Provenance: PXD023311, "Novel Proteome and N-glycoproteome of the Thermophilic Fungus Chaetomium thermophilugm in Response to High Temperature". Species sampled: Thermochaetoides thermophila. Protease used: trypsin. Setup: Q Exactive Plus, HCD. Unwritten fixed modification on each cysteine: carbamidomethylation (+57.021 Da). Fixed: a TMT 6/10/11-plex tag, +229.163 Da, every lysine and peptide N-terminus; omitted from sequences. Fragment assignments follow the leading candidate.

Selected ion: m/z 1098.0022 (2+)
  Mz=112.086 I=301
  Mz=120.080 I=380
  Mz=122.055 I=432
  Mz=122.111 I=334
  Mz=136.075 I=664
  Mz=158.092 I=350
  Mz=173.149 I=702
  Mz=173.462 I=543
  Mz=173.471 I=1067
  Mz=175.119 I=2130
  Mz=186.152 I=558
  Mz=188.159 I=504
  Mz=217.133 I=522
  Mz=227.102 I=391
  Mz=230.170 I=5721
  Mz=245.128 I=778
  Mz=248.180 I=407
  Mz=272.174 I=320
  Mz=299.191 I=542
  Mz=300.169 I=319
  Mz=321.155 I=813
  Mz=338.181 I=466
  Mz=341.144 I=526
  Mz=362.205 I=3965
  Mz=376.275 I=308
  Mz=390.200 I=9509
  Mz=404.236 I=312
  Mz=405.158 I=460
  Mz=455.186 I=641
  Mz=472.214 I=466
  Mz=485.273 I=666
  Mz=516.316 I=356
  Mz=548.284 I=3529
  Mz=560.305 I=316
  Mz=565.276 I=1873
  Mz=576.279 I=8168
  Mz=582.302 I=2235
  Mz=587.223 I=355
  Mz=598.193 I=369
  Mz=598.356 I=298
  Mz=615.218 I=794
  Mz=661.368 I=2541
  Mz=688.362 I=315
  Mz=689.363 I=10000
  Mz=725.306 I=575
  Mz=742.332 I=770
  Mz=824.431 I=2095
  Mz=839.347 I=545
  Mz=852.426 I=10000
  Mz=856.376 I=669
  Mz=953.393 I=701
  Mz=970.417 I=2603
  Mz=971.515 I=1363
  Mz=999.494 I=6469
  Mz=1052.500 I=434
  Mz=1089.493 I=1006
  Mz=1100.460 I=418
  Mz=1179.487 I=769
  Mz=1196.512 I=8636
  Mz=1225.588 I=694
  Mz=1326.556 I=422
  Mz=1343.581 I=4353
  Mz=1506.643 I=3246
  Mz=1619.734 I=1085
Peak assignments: 175.119 is y1 | 338.181 is y2 | 582.302 is y4 | 742.332 is y5 | 856.376 is y6 | 970.417 is y7 | 1196.512 is y9 | 1343.581 is y10 | 1506.643 is y11 | 1619.734 is y12 | 390.200 is b1 | 576.279 is b2 | 689.363 is b3 | 852.426 is b4 | 999.494 is b5 | 1225.588 is b7 | 158.092 is y1-NH3 | 321.155 is y2-NH3 | 565.276 is y4-NH3 | 725.306 is y5-NH3 | 839.347 is y6-NH3 | 953.393 is y7-NH3 | 1179.487 is y9-NH3 | 1326.556 is y10-NH3 | 362.205 is a1 | 548.284 is a2 | 661.368 is a3 | 824.431 is a4 | 1089.493 is p-NH3^2 | 217.133 is FP-CO internal | 227.102 is PE internal | 245.128 is FP internal | 272.174 is WL-CO internal | 300.169 is WL internal | 341.144 is PEN internal | 405.158 is CPF internal | 455.186 is PENN internal | 615.218 is PENNC internal | 112.086 is R-NH3 immonium | 120.080 is F immonium | 136.075 is Y immonium | 230.170 is whole tag
Sequence: CWLYFPENNCPFYR
How sure: 99%
Other contenders: -
Calculated monoisotopic mass: 2193.9967 Da; Bonds covered: 11 of 13; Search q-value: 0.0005; Source protein: UDP-galactopyranose mutase-like protein (CTHT_0002740, G0RZF1); Protein positions: 312-325; Species: Chaetomium thermophilum; Neutral mass: 2193.990 Da